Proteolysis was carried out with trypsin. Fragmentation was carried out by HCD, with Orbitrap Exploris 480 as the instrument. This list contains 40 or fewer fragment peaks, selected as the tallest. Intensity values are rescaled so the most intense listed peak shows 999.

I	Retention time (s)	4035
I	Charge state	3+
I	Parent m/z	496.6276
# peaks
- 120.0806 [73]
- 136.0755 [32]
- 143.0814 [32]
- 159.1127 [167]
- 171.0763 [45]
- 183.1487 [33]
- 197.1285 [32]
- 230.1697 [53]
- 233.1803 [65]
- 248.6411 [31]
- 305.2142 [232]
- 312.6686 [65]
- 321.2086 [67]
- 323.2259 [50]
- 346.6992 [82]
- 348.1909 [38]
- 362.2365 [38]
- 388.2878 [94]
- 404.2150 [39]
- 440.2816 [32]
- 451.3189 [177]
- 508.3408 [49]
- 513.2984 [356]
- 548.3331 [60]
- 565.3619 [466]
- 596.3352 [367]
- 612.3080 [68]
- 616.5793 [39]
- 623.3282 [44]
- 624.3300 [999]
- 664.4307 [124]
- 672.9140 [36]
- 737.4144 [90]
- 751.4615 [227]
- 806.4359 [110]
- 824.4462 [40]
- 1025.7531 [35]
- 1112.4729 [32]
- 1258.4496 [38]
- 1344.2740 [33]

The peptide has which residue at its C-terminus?
K = lysine.

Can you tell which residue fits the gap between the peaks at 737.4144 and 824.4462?
The gap amounts to 87.0318; the matching residue is serine (S) at residue mass 87.0320.

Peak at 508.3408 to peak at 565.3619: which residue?
Observed difference: 57.0211. Matching residue: glycine (G). Residue mass: 57.0215.

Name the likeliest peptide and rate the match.
[TMTpro]-M[Oxidation]ATLSVGGK[TMTpro] [0.99]

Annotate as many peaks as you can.
intact tag 305.2142
y1 451.3189
y2 508.3408
y3-NH3 548.3331
y3 565.3619
a3 596.3352
b3 624.3300
y4 664.4307
b4 737.4144
y5 751.4615
b5-H2O 806.4359
b5 824.4462

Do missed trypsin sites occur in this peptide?
No site was missed.